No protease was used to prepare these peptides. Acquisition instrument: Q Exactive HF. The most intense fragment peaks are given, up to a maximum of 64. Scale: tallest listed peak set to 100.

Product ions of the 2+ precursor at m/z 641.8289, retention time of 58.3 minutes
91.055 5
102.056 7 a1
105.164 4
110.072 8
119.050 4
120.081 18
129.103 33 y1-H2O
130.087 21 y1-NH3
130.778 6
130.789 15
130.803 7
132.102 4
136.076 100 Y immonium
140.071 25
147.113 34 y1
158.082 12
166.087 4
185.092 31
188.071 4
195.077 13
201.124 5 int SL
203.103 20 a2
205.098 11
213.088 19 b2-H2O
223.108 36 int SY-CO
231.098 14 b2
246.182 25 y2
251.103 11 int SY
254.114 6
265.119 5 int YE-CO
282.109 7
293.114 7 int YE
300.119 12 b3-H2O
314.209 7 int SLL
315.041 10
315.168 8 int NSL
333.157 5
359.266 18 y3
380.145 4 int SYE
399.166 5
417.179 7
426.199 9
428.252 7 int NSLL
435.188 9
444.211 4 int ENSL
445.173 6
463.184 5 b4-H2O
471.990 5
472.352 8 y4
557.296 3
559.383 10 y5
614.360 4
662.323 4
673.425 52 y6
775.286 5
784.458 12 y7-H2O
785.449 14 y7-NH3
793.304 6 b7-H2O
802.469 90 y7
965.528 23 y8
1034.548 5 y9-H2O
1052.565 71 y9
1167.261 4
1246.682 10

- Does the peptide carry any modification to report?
  No, nothing to report.

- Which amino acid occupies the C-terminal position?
  K, that is, lysine.

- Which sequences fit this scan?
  {"ETSYENSLLVK": 0.99}

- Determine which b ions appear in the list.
  b2.

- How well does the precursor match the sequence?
  The error is -1.6 ppm relative to the theoretical m/z of 641.8299.

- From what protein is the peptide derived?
  Origin recognition complex subunit 2 (ORC2, Q13416), residues 457 to 467.